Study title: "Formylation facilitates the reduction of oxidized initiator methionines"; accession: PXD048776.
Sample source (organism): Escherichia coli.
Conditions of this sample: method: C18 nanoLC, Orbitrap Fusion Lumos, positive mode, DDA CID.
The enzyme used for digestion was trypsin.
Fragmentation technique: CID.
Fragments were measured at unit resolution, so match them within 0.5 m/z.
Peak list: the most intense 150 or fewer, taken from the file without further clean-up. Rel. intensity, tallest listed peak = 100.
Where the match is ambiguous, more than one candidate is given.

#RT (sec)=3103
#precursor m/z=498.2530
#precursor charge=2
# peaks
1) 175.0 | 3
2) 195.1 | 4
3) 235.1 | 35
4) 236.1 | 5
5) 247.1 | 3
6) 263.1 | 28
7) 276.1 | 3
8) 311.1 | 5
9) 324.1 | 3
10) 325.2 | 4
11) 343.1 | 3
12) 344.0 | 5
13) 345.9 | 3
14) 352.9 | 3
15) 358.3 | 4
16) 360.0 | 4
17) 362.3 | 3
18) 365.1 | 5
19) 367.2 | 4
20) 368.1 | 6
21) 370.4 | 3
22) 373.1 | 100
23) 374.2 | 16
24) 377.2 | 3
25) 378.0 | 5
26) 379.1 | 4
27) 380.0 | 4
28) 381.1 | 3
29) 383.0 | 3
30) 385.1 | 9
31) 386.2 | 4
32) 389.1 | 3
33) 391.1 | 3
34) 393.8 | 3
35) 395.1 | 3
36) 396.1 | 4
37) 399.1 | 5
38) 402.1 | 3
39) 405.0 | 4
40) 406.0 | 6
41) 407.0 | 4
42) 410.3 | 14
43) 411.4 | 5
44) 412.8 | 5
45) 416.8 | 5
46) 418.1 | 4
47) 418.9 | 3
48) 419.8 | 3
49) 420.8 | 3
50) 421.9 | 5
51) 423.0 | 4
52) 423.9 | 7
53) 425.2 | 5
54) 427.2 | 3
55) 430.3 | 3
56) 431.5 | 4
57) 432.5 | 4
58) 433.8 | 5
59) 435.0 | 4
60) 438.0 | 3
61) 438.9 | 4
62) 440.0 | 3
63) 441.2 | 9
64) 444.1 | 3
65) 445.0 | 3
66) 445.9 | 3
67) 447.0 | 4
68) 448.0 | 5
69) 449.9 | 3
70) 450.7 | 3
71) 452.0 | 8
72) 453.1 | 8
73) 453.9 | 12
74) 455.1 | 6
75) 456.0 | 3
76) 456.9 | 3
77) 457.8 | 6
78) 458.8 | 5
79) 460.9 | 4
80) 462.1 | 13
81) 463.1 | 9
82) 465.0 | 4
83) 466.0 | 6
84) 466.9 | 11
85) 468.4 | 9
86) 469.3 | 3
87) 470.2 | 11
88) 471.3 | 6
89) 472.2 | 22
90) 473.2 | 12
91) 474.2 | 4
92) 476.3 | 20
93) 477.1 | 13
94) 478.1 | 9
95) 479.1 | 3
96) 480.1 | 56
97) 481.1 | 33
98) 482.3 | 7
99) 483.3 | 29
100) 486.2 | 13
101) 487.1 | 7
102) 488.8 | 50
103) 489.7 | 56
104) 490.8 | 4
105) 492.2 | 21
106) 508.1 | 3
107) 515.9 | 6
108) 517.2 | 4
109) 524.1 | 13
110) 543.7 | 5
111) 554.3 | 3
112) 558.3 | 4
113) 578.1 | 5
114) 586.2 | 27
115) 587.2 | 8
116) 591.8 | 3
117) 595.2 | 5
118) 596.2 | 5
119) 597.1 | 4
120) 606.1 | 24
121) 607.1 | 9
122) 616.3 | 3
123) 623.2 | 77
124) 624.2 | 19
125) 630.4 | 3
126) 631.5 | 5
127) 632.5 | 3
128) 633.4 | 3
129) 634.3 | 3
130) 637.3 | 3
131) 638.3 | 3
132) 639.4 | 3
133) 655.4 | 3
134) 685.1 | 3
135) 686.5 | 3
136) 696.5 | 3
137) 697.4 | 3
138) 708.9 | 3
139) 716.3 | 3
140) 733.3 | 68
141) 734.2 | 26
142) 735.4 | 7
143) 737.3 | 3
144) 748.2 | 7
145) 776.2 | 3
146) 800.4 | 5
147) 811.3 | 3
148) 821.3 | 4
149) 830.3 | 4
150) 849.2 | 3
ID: M(+31.99)VFNVPTR [highly likely, 85%]; else another sequence or form [less likely, 15%]
Modified residues: dioxidation on M1; Formula: C43H70N12O13S; Theoretical neutral mass: 994.4906 Da; Mass error: +0.8 ppm; Bonds covered: 6 of 7; Protein match: Cytosol aminopeptidase (pepA, P68768); Protein positions: 157-164; Organism: Escherichia coli
Fragment matches: y1 175.0; y2 276.1; y3 373.1; y4 472.2; y5 586.2; y6 733.3; b2 263.1; b4 524.1; b5 623.2; b7 821.3; b5-17 606.1; a2 235.1; prec-18^2 488.8; y3+i 374.2; y5+i 587.2; b5-17+i 607.1; b5+i 624.2; y6+i 734.2